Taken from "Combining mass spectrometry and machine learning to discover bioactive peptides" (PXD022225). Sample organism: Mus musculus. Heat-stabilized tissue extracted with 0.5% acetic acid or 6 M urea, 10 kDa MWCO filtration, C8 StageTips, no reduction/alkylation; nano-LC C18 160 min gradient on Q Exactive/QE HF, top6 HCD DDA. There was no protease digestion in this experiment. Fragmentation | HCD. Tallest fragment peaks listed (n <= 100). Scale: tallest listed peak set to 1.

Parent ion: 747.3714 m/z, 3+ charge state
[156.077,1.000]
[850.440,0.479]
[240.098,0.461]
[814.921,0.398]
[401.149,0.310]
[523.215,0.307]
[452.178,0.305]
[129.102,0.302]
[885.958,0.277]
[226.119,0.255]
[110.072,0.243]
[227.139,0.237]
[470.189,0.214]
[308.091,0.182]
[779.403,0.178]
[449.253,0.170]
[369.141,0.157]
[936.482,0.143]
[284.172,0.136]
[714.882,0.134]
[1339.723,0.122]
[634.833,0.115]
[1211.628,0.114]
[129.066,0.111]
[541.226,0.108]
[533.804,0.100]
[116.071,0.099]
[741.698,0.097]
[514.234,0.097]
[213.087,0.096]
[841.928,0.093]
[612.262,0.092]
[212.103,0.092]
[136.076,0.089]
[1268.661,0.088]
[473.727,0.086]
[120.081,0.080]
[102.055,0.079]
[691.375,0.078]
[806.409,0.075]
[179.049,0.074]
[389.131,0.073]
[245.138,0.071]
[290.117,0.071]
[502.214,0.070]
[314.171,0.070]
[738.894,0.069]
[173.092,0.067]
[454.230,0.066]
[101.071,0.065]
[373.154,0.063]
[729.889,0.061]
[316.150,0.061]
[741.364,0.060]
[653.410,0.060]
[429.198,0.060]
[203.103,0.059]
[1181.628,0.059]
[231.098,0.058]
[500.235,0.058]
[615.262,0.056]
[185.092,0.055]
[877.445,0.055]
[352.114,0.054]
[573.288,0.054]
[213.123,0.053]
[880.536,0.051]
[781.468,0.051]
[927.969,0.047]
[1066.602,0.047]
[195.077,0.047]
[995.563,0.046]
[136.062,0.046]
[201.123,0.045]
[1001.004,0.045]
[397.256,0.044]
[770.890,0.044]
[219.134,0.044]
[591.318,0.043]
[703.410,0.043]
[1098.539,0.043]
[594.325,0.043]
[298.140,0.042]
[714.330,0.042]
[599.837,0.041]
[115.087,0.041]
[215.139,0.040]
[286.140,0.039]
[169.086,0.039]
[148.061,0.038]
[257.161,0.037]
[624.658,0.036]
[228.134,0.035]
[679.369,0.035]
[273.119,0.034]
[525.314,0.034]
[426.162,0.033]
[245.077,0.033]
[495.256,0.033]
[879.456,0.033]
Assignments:
mz,ion
101.071,imm(Q)
102.055,imm(E)
110.072,imm(H)
173.092,int TA
203.103,int ET-CO
212.103,a2
213.087,int ET-H2O
215.139,int TL
231.098,int ET
240.098,b2
352.114,b3-NH3
369.141,b3
452.178,b4-H2O
470.189,b4
523.215,b5-H2O
541.226,b5
591.318,y10-NH3 2+
599.837,y10 2+
612.262,b6
624.658,y17 3+
703.410,y6
714.882,y12 2+
741.364,precursor-H2O 3+
741.698,precursor-NH3 3+
770.890,y13-NH3 2+
779.403,y13 2+
806.409,y14-NH3 2+
814.921,y14 2+
841.928,y15-NH3 2+
850.440,y15 2+
877.445,y16-NH3 2+
885.958,y16 2+
927.969,y17-NH3 2+
936.482,y17 2+
1001.004,y18 2+
Peptide: [Gln->pyro-Glu]-QQETAAAETETRTHTLTRVN, 0.99
PTMs: cyclisation to pyroglutamate on the N-terminus
Formula: C91H150N30O36
Calculated monoisotopic mass: 2239.0829 Da
Precursor mass error: +4.2 ppm
Explained intensity: 44%
Backbone bonds with an ion: 9 of 19
From protein: Neurosecretory protein VGF (Vgf, Q0VGU4)
Organism: Mus musculus
Neutral mass: 2239.092 Da
Order not shown by the fragments: Q1-Q2, T9-E10, T11-H14, T15-N20